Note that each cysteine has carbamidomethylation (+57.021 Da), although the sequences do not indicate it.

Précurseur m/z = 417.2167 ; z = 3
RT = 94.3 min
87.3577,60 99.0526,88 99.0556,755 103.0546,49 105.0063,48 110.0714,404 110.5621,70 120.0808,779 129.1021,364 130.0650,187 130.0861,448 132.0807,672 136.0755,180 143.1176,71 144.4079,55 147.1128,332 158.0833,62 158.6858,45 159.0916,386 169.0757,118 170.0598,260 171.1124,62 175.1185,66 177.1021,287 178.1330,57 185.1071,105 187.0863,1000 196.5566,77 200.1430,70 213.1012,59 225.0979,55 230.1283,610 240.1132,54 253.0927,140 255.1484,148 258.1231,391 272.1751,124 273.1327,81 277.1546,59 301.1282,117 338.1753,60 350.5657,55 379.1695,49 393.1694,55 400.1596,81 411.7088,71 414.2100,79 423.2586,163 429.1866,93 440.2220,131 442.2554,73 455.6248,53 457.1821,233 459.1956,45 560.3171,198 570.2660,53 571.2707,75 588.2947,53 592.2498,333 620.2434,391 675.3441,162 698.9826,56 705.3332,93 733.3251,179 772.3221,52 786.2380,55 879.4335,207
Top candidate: AWLGFDHYIK
Conf.: confident, 99%
Lower-ranked matches: none found
Modifications: none
Molecular formula: C62H84N14O14
Theoretical neutral mass: 1248.6291 Da
Mass error: -0.7 ppm
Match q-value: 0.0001
Source protein: Neutral cholesterol ester hydrolase 1 (nceh1a, A0A671WPV2)
Location: 52-61
Species: Sparus aurata
Neutral mass: 1248.628 Da
Stretches of unproven order: A1-W2, Y8-I9
Peak annotations: y1 +K at 147.1128, y3 +YI at 423.2586, y4 +H at 560.3171, y5 +D at 675.3441, y5++ at 338.1753, y6++ +F at 411.7088, y7 +G at 879.4335, y7++ at 440.2220, b2 +AW at 258.1231, y1-H2O at 129.1021, y1-NH3 at 130.0861, b2-H2O at 240.1132, a2 at 230.1283, internal-FDH at 400.1596, internal-HYI at 414.2100, internal-GFDH at 457.1821, imm(H) at 110.0714, imm(F) at 120.0808, imm(Y) at 136.0755, imm(W) at 159.0916

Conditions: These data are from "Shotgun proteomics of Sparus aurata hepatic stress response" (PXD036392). The sample was obtained from Sparus aurata. Protease: trypsin. The mass spectrometer used for acquisition was Q Exactive.